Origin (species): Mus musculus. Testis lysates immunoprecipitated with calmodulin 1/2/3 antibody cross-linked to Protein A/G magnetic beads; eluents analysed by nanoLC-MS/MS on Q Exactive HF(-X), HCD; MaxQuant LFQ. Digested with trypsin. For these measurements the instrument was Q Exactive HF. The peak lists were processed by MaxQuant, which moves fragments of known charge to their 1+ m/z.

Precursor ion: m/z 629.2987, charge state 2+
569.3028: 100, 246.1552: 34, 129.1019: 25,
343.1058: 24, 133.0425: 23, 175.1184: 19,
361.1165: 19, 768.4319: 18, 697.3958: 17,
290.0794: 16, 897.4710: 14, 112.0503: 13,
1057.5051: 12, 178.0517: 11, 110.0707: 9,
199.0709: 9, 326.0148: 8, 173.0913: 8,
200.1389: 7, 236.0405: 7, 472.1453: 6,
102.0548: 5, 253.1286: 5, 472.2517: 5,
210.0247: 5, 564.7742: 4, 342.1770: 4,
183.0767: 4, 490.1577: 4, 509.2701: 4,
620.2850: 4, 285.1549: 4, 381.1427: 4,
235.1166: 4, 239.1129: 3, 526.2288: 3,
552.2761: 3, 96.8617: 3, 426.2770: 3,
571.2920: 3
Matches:
#1 EAC(+57.02)EAKPPEAR, probability 0.99
Modified residues: carbamidomethylation on C3; Chemical formula: C51H84N16O19S; Explained intensity: 74%; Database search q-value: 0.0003; Protein match: Testis expressed gene 21 (Tex21, Q9R0U9)
Peak labels:
569.3028: 100 "y5", 246.1552: 34 "y2", 129.1019: 25 "n/a",
343.1058: 24 "b3-H2O", 133.0425: 23 "immonium C(cam)", 175.1184: 19 "y1",
361.1165: 19 "b3", 768.4319: 18 "y7", 697.3958: 17 "y6",
290.0794: 16 "internal-C(+57.02)E", 897.4710: 14 "y8", 112.0503: 13 "n/a",
1057.5051: 12 "y9", 178.0517: 11 "n/a", 110.0707: 9 "n/a",
199.0709: 9 "n/a", 326.0148: 8 "n/a", 173.0913: 8 "a2",
200.1389: 7 "internal-AK", 236.0405: 7 "n/a", 472.1453: 6 "b4-H2O",
102.0548: 5 "a1", 253.1286: 5 "n/a", 472.2517: 5 "y4",
210.0247: 5 "n/a", 564.7742: 4 "y10(2+)", 342.1770: 4 "n/a",
183.0767: 4 "b2-H2O", 490.1577: 4 "b4", 509.2701: 4 "n/a",
620.2850: 4 "precursor-H2O(2+)", 285.1549: 4 "y5(2+)", 381.1427: 4 "n/a",
235.1166: 4 "n/a", 239.1129: 3 "n/a", 526.2288: 3 "n/a",
552.2761: 3 "y5-NH3", 96.8617: 3 "n/a", 426.2770: 3 "n/a",
571.2920: 3 "n/a"